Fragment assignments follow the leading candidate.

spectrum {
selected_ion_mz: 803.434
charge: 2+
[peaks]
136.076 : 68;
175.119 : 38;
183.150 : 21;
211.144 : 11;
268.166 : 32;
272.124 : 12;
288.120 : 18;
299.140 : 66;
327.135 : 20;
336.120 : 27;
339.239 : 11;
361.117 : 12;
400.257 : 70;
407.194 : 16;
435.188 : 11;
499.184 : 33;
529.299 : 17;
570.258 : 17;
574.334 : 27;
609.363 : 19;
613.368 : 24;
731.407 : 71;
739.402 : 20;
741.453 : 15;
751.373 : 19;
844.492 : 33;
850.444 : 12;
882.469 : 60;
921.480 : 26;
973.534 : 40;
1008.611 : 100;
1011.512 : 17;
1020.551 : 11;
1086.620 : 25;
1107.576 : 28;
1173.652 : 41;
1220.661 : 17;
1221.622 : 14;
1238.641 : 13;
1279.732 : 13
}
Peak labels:
| m/z | ion |
|---|---|
| 400.257 | y4 |
| 529.299 | y5 |
| 741.453 | y7 |
| 1008.611 | y10 |
| 1279.732 | y13 |
| 327.135 | b2 |
| 499.184 | b4 |
| 299.140 | a2 |
| 268.166 | internal VPA |
| 272.124 | internal GDV |
| 336.120 | internal YGD |
| 435.188 | internal YGDV |
| 609.363 | internal PAVLVE |
| 136.076 | imm. Y |
First choice: YYGDVPAVLVEPGVK (highly likely)
Mods: none | Elemental formula: C76H116N16O22 | Theoretical neutral mass: 1604.8450 Da | Share of listed intensity explained: 44% | Bond coverage: 6 of 14 | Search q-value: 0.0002 | Taxon: Streptomyces rimosus | Neutral mass: 1604.853 Da | Stretches of unproven order: G3-D4, P6-V8, L9-V10, P12-K15

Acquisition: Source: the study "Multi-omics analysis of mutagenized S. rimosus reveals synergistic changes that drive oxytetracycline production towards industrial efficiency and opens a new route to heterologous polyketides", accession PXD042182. Species sampled: Streptomyces rimosus subsp. rimosus. Protease for the digest: trypsin. Analysis was carried out on Q Exactive HF. Fragment peaks have been charge-reduced to 1+ wherever their charge could be determined.